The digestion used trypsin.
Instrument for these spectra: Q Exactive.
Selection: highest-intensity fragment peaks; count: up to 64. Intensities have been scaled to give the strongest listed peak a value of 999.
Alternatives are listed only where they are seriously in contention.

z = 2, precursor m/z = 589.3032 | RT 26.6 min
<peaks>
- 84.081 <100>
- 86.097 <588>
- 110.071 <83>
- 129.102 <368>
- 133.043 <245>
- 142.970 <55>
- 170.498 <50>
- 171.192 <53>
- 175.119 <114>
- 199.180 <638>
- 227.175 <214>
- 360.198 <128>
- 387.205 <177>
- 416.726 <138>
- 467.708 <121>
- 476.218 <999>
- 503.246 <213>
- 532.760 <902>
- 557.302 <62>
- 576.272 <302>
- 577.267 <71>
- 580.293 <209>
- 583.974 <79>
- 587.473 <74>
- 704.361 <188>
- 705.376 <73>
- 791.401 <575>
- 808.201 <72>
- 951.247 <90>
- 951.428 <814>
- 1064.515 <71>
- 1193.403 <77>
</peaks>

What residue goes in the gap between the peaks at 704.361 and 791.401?
Between the peaks lies a gap of 87.040, matching serine (S), for which the residue mass is 87.032.

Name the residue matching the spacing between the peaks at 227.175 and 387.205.
The observed gap, 160.030, agrees with the residue mass of cysteine (C) with carbamidomethylation, 160.031.

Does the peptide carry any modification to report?
Yes. Mods: carbamidomethylation on C3.

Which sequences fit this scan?
ILC(+57.02)SKSENAR
ID confidence: 0.99

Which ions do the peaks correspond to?
175.119 -> y1+ +R; 360.198 -> y3+ +NA; 576.272 -> y5+ +SE; 704.361 -> y6+ +K; 791.401 -> y7+ +S; 951.428 -> y8+ +C(+57.02); 476.218 -> y8++; 1064.515 -> y9+ +L; 532.760 -> y9++; 227.175 -> b2+ +IL; 387.205 -> b3+ +C(+57.02); 467.708 -> y8-NH3++; 199.180 -> a2+; 580.293 -> precursor-H2O++; 84.081 -> immonium K-NH3; 86.097 -> immonium L/I; 133.043 -> immonium C(cam)

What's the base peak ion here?
The identity of the m/z 476.218 peak is y8++: the last 8 residues (CSKSENAR), charge 2+.

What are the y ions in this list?
y1, y3, y5, y6, y7, y8 and y9.